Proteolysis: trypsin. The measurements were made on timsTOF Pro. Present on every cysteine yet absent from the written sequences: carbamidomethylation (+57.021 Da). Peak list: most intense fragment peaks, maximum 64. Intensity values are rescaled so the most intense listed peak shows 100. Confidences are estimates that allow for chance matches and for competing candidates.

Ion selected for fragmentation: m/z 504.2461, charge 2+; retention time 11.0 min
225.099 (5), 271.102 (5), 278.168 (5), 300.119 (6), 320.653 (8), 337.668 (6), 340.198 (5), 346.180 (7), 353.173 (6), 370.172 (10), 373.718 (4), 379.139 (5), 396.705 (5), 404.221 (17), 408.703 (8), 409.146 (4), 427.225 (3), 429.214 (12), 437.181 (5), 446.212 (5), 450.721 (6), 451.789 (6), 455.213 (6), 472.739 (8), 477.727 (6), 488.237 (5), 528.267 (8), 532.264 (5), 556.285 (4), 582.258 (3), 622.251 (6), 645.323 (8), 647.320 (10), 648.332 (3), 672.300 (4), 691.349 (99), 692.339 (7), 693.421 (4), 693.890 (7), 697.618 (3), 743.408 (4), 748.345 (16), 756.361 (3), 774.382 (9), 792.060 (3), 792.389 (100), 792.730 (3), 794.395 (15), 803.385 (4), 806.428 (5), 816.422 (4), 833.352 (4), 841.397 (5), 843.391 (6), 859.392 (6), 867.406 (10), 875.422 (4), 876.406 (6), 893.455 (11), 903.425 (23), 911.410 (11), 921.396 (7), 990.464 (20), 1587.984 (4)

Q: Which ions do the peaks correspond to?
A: 792.389: y6; 691.349: y5; 404.221: y3; 893.455: y7; 774.382: y6-H2O; 346.180: y5²⁺; 300.119: b3-NH3; 876.406: y7-NH3; 337.668: y5-NH3²⁺; 396.705: y6²⁺; 488.237: y4-NH3; 875.422: y7-H2O

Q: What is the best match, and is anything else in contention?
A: NTTWTQTR - 85%

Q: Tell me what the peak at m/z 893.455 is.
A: The annotation at m/z 893.455 is y7, which stands for the last 7 residues (TTWTQTR), charge 1+.

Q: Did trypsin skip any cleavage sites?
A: No, none.